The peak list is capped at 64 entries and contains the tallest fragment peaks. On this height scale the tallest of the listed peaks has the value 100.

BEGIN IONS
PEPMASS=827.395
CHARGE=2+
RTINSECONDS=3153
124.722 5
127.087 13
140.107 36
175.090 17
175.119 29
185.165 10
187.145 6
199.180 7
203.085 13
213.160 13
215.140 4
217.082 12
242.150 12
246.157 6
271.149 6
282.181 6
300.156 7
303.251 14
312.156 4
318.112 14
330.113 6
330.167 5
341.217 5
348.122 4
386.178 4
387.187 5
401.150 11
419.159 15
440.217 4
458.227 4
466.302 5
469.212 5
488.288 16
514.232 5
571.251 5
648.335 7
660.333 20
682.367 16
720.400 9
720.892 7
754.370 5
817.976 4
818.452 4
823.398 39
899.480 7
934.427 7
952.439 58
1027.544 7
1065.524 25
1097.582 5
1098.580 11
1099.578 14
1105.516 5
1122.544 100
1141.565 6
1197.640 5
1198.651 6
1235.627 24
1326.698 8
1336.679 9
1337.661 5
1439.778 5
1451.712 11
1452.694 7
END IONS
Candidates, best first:
1. AMDTLGIEYGDK[+56.0262]ER	very likely
Elemental formula: C70H112N18O26S | Source protein: Guanine nucleotide-binding protein G(o) subunit alpha (GNAO1, P09471) | Position in protein: 87-100
Annotation: a2 175.090 | y1 175.119 | internal TL-CO 187.145 | b2 203.085 | internal TL 215.140 | internal DT 217.082 | internal DK[+56.0262] 300.156 | internal DTL-H2O 312.156 | b3 318.112 | internal MDT-H2O 330.113 | internal DTL 330.167 | internal MDT 348.122 | internal DTLG 387.187 | b4-H2O 401.150 | b4 419.159 | y3 488.288 | b5-H2O 514.232 | b6-H2O 571.251 | y5 660.333 | y6 823.398 | y7-H2O 934.427 | y7 952.439 | y8 1065.524 | y9-NH3 1105.516 | y9 1122.544 | y10 1235.627 | y11 1336.679 | y12 1451.712

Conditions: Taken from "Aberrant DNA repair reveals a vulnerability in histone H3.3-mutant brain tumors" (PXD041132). The biological material was derived from Homo sapiens. Conditions of this sample: strain: U2OS; material: cells (histone gel bands from total extract). The proteins were cleaved with trypsin. Fragmentation was carried out by HCD, with Q Exactive HF as the instrument.